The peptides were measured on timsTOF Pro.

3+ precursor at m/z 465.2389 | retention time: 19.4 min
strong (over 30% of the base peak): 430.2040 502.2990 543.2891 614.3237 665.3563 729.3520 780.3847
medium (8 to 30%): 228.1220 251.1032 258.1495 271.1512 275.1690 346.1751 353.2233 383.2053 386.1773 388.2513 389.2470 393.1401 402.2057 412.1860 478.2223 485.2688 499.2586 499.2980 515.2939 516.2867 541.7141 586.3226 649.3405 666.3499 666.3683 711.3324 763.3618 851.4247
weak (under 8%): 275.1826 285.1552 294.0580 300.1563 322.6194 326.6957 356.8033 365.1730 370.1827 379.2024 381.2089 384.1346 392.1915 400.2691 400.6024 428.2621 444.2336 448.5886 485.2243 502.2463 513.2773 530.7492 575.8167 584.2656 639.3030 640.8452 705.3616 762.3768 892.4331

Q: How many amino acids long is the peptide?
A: 12 residues in total.

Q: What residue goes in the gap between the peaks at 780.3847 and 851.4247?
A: Observed difference: 71.0400. Matching residue: alanine (A). Residue mass: 71.0371.

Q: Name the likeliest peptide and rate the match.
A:
- DGRTLADYNIQK (confidence 0.99)

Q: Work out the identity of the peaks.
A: {"258.1495": "y2-NH3", "275.1690": "y2", "300.1563": "internal LAD", "365.1730": "b7²⁺", "388.2513": "y3", "393.1401": "internal DYN", "402.2057": "a4", "412.1860": "b4-H2O", "428.2621": "internal GRTL", "430.2040": "b4", "485.2688": "y4-NH3", "502.2990": "y4", "515.2939": "a5", "543.2891": "b5", "614.3237": "b6", "665.3563": "y5", "711.3324": "b7-H2O", "729.3520": "b7", "762.3768": "y6-H2O", "763.3618": "y6-NH3", "780.3847": "y6", "851.4247": "y7", "892.4331": "b8"}

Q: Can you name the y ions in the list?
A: y2, y3, y4, y5, y6 and y7.

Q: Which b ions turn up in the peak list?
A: b4, b5, b6, b7 and b8.